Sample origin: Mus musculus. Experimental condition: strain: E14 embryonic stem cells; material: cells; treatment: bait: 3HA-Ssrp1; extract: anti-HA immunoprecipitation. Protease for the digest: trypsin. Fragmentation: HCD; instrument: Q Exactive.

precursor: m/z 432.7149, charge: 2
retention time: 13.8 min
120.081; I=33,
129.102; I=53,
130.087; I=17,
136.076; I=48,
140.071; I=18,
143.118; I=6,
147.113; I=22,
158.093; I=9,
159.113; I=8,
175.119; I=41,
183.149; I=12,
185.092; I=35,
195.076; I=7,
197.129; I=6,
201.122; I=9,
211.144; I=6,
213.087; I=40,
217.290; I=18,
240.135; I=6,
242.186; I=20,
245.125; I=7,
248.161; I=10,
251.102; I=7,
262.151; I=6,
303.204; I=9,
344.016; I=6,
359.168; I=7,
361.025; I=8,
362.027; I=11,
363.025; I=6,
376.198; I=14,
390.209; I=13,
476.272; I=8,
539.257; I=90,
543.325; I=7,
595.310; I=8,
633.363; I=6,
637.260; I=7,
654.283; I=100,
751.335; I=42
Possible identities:
* LPDYNSR (99%)
Modifications: none | Formula: C37H57N11O13 | Matched intensity: 59% | Bond coverage: 6 of 6 | From protein: WD and tetratricopeptide repeats protein 1 (Wdtc1, Q80ZK9) | Species: Mus musculus
Annotation: {"175.119": "y(1)", "262.151": "y(2)", "376.198": "y(3)", "539.257": "y(4)", "654.283": "y(5)", "751.335": "y(6)", "211.144": "b(2)", "158.093": "y(1)-NH3", "245.125": "y(2)-NH3", "359.168": "y(3)-NH3", "637.260": "y(5)-NH3", "183.149": "a(2)", "185.092": "int(PD-CO)", "213.087": "int(PD)", "136.076": "immonium Y"}